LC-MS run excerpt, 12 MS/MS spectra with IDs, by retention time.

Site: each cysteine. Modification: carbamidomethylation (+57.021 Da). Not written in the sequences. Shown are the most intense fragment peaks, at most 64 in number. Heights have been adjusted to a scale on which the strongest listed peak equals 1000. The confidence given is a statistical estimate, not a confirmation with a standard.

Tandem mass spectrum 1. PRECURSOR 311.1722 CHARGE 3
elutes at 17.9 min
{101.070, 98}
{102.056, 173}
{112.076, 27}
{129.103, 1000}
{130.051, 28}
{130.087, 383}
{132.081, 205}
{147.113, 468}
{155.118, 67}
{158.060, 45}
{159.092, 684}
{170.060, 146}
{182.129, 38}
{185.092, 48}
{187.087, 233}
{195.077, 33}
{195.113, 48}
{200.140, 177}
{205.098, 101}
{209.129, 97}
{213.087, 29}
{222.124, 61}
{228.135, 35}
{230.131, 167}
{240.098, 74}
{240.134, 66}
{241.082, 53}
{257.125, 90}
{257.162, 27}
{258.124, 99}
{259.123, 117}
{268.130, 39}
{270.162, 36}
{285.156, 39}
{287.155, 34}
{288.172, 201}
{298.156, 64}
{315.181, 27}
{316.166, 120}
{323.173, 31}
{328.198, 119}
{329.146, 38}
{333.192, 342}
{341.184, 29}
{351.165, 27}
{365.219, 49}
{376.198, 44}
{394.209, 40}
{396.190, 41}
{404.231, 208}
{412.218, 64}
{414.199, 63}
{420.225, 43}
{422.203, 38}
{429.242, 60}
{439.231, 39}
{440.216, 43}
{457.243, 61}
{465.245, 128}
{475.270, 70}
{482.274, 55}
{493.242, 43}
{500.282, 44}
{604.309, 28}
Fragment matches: 147.113: y1; 333.192: y2; 404.231: y3; 475.270: y4; 604.309: y5; 200.140: b2; 328.198: b3; 457.243: b4; 129.103: y1-18; 130.087: y1-17; 315.181: y2-18; 316.166: y2-17; 182.129: b2-18; 439.231: b4-18; 440.216: b4-17; 329.146: internal-QEA; 101.070: immonium Q; 102.056: immonium E; 159.092: immonium W
Possible sequences: {"AKQEAAWK": 0.99}
Molecular formula: C42H66N12O12
Monoisotopic mass: 930.4923 Da
Measured neutral mass: 930.495 Da

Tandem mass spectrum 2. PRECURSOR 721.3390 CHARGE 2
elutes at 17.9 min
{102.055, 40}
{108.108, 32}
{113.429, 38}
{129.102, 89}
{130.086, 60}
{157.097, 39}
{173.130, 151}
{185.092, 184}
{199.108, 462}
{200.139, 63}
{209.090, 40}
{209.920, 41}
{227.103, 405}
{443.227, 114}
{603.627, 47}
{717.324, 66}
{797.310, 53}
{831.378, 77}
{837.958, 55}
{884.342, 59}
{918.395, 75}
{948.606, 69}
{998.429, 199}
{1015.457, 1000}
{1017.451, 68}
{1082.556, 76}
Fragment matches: 717.324: y6; 831.378: y7; 918.395: y8; 1015.457: y9; 129.102: y1-18; 130.086: y1-17; 998.429: y9-17; 173.130: a2; 157.097: internal-SP-28; 185.092: internal-SP; 199.108: internal-PE-28; 209.090: internal-PE-18; 227.103: internal-PE; 102.055: immonium E
Possible sequences: {"LSPEPSNNNNNNK": 0.90}
Molecular formula: C57H92N20O24
Monoisotopic mass: 1440.6593 Da
Measured neutral mass: 1440.663 Da

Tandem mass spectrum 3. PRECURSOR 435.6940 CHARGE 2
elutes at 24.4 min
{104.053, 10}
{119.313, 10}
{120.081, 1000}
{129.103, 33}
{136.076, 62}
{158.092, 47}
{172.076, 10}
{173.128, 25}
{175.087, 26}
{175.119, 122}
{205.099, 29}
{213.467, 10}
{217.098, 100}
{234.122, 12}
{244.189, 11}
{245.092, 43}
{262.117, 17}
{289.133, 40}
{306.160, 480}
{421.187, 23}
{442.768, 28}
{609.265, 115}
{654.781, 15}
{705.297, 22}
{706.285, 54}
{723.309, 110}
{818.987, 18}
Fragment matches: 175.119: y1; 306.160: y2; 421.187: y3; 609.265: y5; 723.309: y6; 262.117: b2; 158.092: y1-17; 289.133: y2-17; 705.297: y6-18; 706.285: y6-17; 245.092: b2-17; 234.122: a2; 104.053: immonium M; 120.081: immonium F
Possible sequences: {"FNSTDMR": 0.99}
Molecular formula: C35H55N11O13S
Monoisotopic mass: 869.3702 Da
Measured neutral mass: 869.373 Da

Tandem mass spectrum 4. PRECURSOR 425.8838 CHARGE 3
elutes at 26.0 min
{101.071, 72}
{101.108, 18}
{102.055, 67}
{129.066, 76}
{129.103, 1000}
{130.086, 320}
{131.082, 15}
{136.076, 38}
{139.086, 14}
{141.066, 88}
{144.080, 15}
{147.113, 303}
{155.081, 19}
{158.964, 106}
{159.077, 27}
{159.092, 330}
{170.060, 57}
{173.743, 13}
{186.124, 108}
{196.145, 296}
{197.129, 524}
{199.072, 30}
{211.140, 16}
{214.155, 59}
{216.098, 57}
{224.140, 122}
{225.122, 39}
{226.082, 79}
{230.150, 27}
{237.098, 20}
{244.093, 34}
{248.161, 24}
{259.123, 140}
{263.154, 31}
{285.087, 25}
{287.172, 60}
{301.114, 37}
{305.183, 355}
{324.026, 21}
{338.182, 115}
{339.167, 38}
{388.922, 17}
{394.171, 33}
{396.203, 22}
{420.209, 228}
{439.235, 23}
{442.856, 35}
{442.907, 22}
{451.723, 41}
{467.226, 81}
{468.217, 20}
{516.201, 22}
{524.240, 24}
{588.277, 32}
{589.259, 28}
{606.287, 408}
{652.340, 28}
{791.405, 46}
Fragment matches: 147.113: y1; 248.161: y2; 305.183: y3; 420.209: y4; 606.287: y5; 791.405: y7; 396.203: y7^2+; 129.103: y1-18; 130.086: y1-17; 230.150: y2-18; 287.172: y3-18; 588.277: y5-18; 589.259: y5-17; 451.723: y8-18^2+; 224.140: b2-18; 225.122: b2-17; 338.182: b3-18; 339.167: b3-17; 467.226: b4-18; 652.340: b6-18; 101.071: a1; 214.155: a2; 131.082: internal-GT-28; 141.066: internal-GT-18; 159.077: internal-GT; 186.124: internal-GK; 216.098: internal-NE-28; 226.082: internal-NE-18; 244.093: internal-NE; 301.114: internal-NEG; 101.108: immonium K; 102.055: immonium E; 159.092: immonium W
Possible sequences: {"QLNEGKWDGTK": 0.99}
Molecular formula: C55H86N16O19
Monoisotopic mass: 1274.6255 Da
Measured neutral mass: 1274.630 Da

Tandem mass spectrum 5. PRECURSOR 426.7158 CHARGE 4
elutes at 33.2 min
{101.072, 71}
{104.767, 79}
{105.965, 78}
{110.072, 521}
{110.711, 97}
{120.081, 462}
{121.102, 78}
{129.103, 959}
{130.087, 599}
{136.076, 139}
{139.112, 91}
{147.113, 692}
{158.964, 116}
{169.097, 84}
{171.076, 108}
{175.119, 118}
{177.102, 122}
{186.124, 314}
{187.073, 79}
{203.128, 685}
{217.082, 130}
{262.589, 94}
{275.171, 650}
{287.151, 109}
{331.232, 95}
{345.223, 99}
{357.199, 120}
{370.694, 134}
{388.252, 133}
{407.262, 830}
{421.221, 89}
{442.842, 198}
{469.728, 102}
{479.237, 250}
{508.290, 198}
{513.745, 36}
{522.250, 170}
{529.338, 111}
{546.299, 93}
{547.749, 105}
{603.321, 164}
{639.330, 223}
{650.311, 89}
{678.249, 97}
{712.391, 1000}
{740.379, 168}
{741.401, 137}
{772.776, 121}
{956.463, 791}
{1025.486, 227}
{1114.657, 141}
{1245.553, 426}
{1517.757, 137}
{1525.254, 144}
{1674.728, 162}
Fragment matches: 147.113: y1; 275.171: y3; 388.252: y4; 546.299: b4; 603.321: b5; 740.379: b6; 370.694: b6^2+; 421.221: b7^2+; 956.463: b8; 522.250: b9^2+; 1245.553: b11; 129.103: y1-18; 130.087: y1-17; 186.124: y2-18; 287.151: b2-17; 469.728: b8-18^2+; 1025.486: b9-18; 513.745: b9-17^2+; 712.391: a6; 187.073: internal-EG; 217.082: internal-TD; 110.072: immonium H; 120.081: immonium F
Possible sequences: {"FRIEGHTDSSDALAGK": 0.99}
Molecular formula: C72H114N22O26
Monoisotopic mass: 1702.8275 Da
Measured neutral mass: 1702.834 Da

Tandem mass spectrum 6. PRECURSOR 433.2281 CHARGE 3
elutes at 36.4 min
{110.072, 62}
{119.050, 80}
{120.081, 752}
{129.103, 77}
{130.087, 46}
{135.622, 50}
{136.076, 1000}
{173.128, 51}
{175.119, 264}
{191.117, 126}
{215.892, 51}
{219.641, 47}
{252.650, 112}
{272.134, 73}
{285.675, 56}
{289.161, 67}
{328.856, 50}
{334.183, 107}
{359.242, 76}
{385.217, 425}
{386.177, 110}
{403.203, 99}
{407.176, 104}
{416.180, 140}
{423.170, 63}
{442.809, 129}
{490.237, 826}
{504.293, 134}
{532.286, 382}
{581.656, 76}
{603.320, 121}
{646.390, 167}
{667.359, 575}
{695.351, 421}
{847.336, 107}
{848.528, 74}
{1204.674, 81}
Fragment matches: 175.119: y1; 289.161: y2; 403.203: y3; 490.237: y4; 603.320: y5; 385.217: b3; 532.286: b4; 695.351: b5; 272.134: y2-17; 386.177: y3-17; 504.293: a4; 667.359: a5; 120.081: immonium F; 136.076: immonium Y
Possible sequences: {"IRDFYLSNNR": 0.99}
Molecular formula: C57H88N18O17
Monoisotopic mass: 1296.6575 Da
Measured neutral mass: 1296.662 Da

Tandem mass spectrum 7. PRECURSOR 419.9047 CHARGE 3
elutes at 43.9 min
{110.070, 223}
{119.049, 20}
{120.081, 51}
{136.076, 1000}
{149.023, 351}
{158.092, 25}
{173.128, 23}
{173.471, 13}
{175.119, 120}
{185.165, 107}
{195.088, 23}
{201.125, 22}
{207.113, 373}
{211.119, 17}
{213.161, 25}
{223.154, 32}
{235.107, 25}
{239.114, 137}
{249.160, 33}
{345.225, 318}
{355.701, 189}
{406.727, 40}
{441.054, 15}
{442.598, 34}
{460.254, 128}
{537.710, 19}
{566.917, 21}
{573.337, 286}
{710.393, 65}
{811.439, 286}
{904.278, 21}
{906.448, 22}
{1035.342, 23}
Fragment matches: 175.119: y1; 345.225: y3; 460.254: y4; 573.337: y5; 710.393: y6; 355.701: y6^2+; 811.439: y7; 235.107: b2; 158.092: y1-17; 207.113: a2; 173.128: internal-VT-28; 185.165: internal-IV-28; 201.125: internal-VT; 211.119: internal-TH-28; 213.161: internal-IV; 239.114: internal-TH; 110.070: immonium H; 136.076: immonium Y
Possible sequences: {"AYIVTHIDGLR": 0.99}
Molecular formula: C57H92N16O16
Monoisotopic mass: 1256.6877 Da
Measured neutral mass: 1256.692 Da

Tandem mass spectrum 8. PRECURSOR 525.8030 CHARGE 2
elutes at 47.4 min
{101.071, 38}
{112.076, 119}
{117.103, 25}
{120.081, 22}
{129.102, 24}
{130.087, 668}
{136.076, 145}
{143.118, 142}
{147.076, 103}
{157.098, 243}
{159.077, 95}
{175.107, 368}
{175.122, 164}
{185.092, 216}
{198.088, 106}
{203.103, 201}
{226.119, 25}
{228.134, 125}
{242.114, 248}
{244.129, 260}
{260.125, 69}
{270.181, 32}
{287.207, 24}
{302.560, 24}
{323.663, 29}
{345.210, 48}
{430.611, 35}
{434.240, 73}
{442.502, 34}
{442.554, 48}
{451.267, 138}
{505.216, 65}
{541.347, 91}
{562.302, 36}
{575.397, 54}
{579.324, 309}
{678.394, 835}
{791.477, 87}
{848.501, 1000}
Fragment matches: 175.122: y1; 451.267: y3; 579.324: y4; 678.394: y5; 791.477: y6; 848.501: y7; 203.103: b2; 260.125: b3; 434.240: y3-17; 562.302: y4-17; 185.092: b2-18; 242.114: b3-18; 175.107: a2; 159.077: internal-TG; 228.134: internal-VQ; 270.181: internal-GIV; 101.071: immonium Q; 136.076: immonium Y
Possible sequences: {"TTGIVQYLR": 0.99}
Molecular formula: C47H79N13O14
Monoisotopic mass: 1049.5869 Da
Measured neutral mass: 1049.591 Da

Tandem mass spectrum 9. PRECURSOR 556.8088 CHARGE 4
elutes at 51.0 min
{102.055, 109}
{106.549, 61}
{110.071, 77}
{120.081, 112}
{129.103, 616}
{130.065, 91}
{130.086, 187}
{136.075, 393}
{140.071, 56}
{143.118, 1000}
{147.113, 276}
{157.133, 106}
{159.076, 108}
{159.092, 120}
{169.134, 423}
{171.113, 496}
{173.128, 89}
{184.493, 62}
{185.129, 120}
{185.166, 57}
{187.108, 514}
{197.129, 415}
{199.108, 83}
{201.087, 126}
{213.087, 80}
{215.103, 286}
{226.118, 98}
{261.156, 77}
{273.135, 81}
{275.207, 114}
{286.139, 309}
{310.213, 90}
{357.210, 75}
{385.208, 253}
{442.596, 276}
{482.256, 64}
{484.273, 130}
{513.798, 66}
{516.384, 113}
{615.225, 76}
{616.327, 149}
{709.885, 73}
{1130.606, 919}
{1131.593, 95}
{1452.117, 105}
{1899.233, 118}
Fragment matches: 147.113: y1; 275.207: y2; 516.384: y4; 1130.606: y10; 616.327: y11^2+; 171.113: b2; 286.139: b3; 385.208: b4; 484.273: b5; 129.103: y1-18; 130.086: y1-17; 143.118: a2; 357.210: a4; 157.133: internal-LA-28; 169.134: internal-VP-28; 185.129: internal-LA; 187.108: internal-DV-28; 197.129: internal-VP; 199.108: internal-TP; 201.087: internal-AE; 215.103: internal-DV; 310.213: internal-PVL; 615.225: internal-PTDDAD; 102.055: immonium E
Possible sequences: {"GLDVVPVLAETPTDDADKIKK": 0.90}
Molecular formula: C98H166N24O34
Monoisotopic mass: 2223.1998 Da
Measured neutral mass: 2223.206 Da

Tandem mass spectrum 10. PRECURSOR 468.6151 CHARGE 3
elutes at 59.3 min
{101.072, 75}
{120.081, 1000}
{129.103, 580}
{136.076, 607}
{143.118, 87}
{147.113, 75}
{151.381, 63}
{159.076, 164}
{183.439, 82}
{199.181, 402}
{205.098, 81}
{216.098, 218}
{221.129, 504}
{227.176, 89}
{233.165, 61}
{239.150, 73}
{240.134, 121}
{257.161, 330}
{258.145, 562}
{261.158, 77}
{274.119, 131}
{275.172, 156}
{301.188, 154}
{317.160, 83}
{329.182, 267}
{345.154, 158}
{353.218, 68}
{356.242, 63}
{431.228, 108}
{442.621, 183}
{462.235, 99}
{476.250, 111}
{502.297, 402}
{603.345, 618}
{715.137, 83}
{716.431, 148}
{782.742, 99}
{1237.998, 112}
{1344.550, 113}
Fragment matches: 147.113: y1; 275.172: y2; 502.297: y5; 603.345: y6; 716.431: y7; 227.176: b2; 129.103: y1-18; 257.161: y2-18; 258.145: y2-17; 199.181: a2; 159.076: internal-SA; 205.098: internal-FG; 216.098: internal-GSA; 233.165: internal-LF-28; 261.158: internal-LF; 329.182: internal-ITGG; 101.072: immonium Q; 120.081: immonium F
Possible sequences: {"ILFGSAVITGGIQK": 0.90}
Molecular formula: C65H110N16O18
Monoisotopic mass: 1402.8184 Da
Measured neutral mass: 1402.823 Da

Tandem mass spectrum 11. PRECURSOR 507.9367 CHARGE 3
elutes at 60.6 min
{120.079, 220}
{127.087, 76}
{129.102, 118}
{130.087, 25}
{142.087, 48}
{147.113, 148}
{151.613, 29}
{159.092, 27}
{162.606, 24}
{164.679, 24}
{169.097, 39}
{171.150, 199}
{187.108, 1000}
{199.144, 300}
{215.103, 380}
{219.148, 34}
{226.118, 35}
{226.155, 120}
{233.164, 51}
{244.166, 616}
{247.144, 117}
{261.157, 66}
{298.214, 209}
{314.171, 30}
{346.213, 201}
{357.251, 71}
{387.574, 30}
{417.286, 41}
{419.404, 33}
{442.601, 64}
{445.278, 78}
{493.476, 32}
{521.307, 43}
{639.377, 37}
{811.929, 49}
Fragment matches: 147.113: y1; 261.157: y2; 521.307: y4; 346.213: y6^2+; 129.102: y1-18; 130.087: y1-17; 120.079: immonium F
Possible sequences: {"QQTDTSGILGFINK": 0.90}
Molecular formula: C66H108N18O23
Monoisotopic mass: 1520.7835 Da
Measured neutral mass: 1520.788 Da

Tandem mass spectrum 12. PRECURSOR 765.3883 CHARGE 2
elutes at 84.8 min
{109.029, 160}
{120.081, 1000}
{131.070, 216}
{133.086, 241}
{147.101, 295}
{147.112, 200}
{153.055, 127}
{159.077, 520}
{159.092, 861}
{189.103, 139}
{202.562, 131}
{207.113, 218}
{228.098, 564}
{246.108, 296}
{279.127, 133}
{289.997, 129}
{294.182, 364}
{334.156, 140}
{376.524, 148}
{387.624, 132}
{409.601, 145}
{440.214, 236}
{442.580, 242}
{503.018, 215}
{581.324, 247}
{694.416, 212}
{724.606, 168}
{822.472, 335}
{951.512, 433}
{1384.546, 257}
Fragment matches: 147.112: y1; 294.182: y2; 581.324: y5; 694.416: y6; 822.472: y7; 951.512: y8; 159.077: b2; 246.108: b3; 228.098: b3-18; 334.156: internal-FW; 120.081: immonium F; 159.092: immonium W
Possible sequences: {"TGSFWEQLSSIFK": 0.99}
Molecular formula: C72H104N16O21
Monoisotopic mass: 1528.7562 Da
Measured neutral mass: 1528.762 Da

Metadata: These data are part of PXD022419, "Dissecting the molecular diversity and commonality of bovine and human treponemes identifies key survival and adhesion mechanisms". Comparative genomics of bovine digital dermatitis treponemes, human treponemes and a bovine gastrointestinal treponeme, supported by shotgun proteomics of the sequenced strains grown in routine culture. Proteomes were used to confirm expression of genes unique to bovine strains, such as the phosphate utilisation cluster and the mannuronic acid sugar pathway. Sample conditions: material: cell pellet. The proteins had been digested by trypsin. MS used: Q Exactive.